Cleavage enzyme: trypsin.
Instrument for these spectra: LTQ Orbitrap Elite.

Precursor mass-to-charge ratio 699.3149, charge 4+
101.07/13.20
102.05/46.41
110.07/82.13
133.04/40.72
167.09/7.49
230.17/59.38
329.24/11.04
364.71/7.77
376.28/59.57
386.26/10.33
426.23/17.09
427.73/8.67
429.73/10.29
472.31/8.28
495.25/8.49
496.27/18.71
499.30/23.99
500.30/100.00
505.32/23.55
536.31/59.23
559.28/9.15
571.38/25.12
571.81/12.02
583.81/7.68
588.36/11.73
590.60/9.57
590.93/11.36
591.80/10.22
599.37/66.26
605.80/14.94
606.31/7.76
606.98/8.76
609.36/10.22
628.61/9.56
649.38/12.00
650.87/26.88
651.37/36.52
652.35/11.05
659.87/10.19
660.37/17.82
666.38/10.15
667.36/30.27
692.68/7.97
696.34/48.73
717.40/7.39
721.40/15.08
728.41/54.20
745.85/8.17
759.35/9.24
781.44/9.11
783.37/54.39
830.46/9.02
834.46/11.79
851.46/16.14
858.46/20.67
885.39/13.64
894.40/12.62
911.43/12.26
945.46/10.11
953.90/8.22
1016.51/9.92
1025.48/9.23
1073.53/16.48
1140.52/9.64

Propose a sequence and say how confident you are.
[TMT6plex]-VGNVEC[Carbamidomethyl]GAGHFC[Carbamidomethyl]HDNQSC[Carbamidomethyl]C[Carbamidomethyl]K[TMT6plex] (99%)

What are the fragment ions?
101.07 (Q immonium), 102.05 (E immonium), 110.07 (H immonium), 133.04 (C(cam) immonium), 230.17 (cleaved tag), 329.24 (b1), 376.28 (y1), 386.26 (b2), 472.31 (a3), 500.30 (b3), 536.31 (y2), 571.38 (a4), 590.60 (b14+++), 590.93 (b14+++ M+1), 599.37 (b4), 605.80 (b10++), 628.61 (b15+++), 696.34 (y3), 728.41 (b5), 759.35 (b12++), 783.37 (y4), 885.39 (b14++), 894.40 (y5-NH3), 911.43 (y5), 945.46 (b7), 953.90 (y14++), 1016.51 (b8), 1025.48 (y6), 1073.53 (b9)

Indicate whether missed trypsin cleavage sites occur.
No.

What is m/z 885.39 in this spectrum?
m/z 885.39 corresponds to b14++, i.e. the first 14 residues (VGNVECGAGHFCHD), charge 2+.

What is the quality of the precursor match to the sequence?
The calculated value is m/z 699.3134, and the resulting error is +2.1 ppm.

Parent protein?
Progranulin (Grn, P23785), residues 511 to 530.